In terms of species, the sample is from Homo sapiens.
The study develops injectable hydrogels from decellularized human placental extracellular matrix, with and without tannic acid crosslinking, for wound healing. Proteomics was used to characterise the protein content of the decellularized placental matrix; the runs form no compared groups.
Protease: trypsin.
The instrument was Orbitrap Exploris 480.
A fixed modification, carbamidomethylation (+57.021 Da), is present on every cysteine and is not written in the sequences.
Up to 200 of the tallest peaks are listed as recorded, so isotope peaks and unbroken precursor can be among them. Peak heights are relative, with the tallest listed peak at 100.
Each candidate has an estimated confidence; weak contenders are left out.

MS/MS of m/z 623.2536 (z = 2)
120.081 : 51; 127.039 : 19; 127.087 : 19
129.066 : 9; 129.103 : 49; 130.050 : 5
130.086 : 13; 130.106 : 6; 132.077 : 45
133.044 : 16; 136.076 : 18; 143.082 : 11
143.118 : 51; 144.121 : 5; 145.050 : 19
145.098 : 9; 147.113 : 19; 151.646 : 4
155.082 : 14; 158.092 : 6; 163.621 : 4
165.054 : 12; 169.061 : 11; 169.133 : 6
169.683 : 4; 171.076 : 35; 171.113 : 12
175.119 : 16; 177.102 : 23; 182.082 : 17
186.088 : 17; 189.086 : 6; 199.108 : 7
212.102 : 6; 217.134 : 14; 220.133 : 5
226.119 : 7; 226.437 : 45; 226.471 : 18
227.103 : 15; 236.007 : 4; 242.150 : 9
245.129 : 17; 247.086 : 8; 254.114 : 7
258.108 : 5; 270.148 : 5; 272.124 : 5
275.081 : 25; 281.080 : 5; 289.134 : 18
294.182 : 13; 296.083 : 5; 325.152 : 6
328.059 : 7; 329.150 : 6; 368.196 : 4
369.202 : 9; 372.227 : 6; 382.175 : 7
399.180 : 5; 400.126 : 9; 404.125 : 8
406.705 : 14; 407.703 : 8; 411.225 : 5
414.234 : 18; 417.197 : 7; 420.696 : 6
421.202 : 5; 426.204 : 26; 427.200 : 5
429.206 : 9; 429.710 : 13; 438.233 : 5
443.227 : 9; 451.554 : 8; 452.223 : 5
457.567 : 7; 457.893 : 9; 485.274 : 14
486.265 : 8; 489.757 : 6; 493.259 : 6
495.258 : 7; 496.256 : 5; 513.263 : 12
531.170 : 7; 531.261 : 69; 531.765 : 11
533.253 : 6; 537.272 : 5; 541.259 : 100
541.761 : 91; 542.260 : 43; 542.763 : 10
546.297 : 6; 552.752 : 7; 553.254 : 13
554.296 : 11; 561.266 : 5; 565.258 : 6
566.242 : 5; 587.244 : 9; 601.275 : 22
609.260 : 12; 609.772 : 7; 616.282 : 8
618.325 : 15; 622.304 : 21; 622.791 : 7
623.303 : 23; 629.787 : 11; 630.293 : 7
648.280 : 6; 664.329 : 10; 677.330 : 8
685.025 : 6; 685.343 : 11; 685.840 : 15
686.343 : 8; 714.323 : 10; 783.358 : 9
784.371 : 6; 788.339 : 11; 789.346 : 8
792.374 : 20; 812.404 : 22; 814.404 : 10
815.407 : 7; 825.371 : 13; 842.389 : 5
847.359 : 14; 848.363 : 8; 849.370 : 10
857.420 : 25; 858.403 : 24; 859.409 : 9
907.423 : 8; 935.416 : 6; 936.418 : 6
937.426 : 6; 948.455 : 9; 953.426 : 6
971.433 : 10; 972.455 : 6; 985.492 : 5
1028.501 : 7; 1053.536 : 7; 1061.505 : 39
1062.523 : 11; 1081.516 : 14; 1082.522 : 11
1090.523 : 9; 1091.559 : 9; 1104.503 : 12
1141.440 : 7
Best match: NCEQCKPFY
Probability correct: 90%
Other possibilities: none in contention
Mods: only the fixed ones; Error: -2.2 ppm; Bond coverage: 7 of 8; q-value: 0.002; Organism: Homo sapiens; Peptide ends: one end was not made by the enzyme
Ions assigned: [(120.081, "immonium F"), (426.204, "y(3)"), (275.081, "b(2)"), (136.076, "immonium Y"), (182.082, "y(1)"), (133.044, "immonium C(cam)"), (554.296, "y(4)"), (714.323, "y(5)"), (971.433, "y(7)"), (404.125, "b(3)"), (247.086, "a(2)"), (953.426, "y(7)-H2O"), (329.150, "y(2)"), (842.389, "y(6)"), (537.272, "y(4)-NH3")]